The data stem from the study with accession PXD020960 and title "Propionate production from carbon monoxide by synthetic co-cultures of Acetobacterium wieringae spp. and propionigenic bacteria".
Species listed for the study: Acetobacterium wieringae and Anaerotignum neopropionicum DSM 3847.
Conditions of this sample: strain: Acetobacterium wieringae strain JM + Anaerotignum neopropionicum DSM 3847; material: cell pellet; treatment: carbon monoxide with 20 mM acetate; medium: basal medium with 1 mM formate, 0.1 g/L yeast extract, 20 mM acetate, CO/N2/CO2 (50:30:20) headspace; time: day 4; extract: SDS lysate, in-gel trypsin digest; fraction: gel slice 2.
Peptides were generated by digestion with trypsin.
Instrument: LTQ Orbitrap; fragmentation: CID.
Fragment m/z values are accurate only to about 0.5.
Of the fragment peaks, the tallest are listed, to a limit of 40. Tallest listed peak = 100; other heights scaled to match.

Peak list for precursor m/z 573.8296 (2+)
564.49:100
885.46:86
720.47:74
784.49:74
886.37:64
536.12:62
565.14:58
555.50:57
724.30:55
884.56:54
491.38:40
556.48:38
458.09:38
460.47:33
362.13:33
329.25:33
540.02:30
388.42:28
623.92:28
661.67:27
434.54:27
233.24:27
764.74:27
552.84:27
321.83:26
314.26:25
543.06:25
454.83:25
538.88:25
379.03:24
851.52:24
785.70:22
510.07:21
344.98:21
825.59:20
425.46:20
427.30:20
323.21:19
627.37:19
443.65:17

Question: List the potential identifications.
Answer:
1. VDVLLAIM(ox)EK, probability 90%

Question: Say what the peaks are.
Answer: 536.12 -> y4+, 720.47 -> y6+, 314.26 -> b3+, 427.30 -> b4+, 540.02 -> b5+, 724.30 -> b7+, 564.49 -> prec-H2O++

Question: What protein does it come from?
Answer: R-phenyllactate dehydratase subunit alpha (fldB, A0A136WE19, Anaerotignum neopropionicum), residues 340 to 349.

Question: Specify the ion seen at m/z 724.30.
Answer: The identity of the m/z 724.30 peak is b7+: the first 7 residues (VDVLLAI), charge 1+.

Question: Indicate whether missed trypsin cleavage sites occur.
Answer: None were missed.

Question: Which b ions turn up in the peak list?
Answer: b3, b4, b5 and b7.